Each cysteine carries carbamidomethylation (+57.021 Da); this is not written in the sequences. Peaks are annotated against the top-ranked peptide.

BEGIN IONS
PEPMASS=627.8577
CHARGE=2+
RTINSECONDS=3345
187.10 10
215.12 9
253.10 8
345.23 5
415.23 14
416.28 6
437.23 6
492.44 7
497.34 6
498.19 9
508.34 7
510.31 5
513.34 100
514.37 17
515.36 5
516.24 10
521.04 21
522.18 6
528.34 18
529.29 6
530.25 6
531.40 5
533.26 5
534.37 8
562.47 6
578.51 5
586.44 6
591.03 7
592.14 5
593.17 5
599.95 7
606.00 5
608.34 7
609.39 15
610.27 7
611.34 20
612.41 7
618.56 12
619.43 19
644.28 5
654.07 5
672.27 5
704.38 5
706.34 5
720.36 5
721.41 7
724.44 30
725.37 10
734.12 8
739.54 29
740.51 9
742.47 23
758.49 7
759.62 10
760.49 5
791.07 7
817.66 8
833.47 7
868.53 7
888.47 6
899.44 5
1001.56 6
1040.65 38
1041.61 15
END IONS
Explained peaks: y4 at 513.34; y9 at 1040.65; b7-18 at 724.44; y6 at 739.54; b7 at 742.47; y9^2+ at 521.04; b6-18 at 611.34; y4 iso1 at 514.37; y5-17 at 609.39; y9 iso1 at 1041.61; b5 at 516.24; a2 at 187.10; b5-18 at 498.19; b2 at 215.12; y6 iso1 at 740.51; y7 at 868.53; y5-17 iso1 at 610.27; y3 at 416.28
Top hit: TLN(deam)GEIIPQLR
How sure: 98%
Modifications: deamidation on N3
Mass error: +2.3 ppm
Intensity explained: 54%
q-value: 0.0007
Taxon: Cutibacterium granulosum
Measured neutral mass: 1253.701 Da

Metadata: The sample originates from Cutibacterium granulosum DSM 20700. The protease used was trypsin. Instrument: Orbitrap Fusion Lumos; fragmentation: CID. Fragments were measured at unit resolution, so match them within 0.5 m/z.